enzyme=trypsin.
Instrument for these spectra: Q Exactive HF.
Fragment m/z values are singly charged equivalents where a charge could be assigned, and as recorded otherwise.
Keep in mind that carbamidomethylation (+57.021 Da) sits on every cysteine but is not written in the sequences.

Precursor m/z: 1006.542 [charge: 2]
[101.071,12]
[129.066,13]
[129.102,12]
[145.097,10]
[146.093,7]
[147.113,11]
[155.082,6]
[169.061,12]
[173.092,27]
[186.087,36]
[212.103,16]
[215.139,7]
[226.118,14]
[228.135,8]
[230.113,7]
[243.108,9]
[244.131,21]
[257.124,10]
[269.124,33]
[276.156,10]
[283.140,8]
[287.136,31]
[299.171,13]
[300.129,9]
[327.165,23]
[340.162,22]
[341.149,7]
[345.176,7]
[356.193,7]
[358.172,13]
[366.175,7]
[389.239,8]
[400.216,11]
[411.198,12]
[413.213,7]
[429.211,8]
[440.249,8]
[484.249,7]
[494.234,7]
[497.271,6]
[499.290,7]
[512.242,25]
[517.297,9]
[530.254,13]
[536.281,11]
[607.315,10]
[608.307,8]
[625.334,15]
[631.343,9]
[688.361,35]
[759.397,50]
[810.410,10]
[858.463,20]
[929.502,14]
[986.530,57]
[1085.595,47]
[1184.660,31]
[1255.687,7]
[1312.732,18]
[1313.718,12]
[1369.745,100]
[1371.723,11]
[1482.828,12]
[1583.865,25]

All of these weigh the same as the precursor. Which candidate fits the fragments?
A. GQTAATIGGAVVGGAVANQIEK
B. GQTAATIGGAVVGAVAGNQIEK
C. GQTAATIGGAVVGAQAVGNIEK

Option B. Matched ions (b and y): 19 for A, 22 for B and 18 for C.

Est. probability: 0.99
Marked peaks: 101.071 Imm-Q | 129.066 GA internal | 129.102 y1-H2O | 145.097 TA-CO internal | 147.113 y1 | 155.082 TA-H2O internal | 169.061 b2-NH3 | 173.092 TA internal | 186.087 b2 | 212.103 QT-H2O internal | 215.139 TI internal | 226.118 TAA-H2O internal | 228.135 IGG internal | 230.113 QT internal | 243.108 NQ internal | 244.131 TAA internal | 269.124 b3-H2O | 276.156 y2 | 287.136 b3 | 299.171 IGGA internal | 300.129 GNQ internal | 340.162 b4-H2O | 341.149 b4-NH3 | 345.176 TAAT internal | 356.193 NQI internal | 358.172 b4 | 389.239 y3 | 411.198 b5-H2O | 413.213 GNQI internal | 429.211 b5 | 499.290 y4-H2O | 512.242 b6-H2O | 517.297 y4 | 530.254 b6 | 625.334 b7-H2O | 631.343 y5 | 688.361 y6 | 759.397 y7 | 810.410 b10-H2O | 858.463 y8 | 929.502 y9 | 986.530 y10 | 1085.595 y11 | 1184.660 y12 | 1255.687 y13 | 1312.732 y14 | 1369.745 y15 | 1482.828 y16 | 1583.865 y17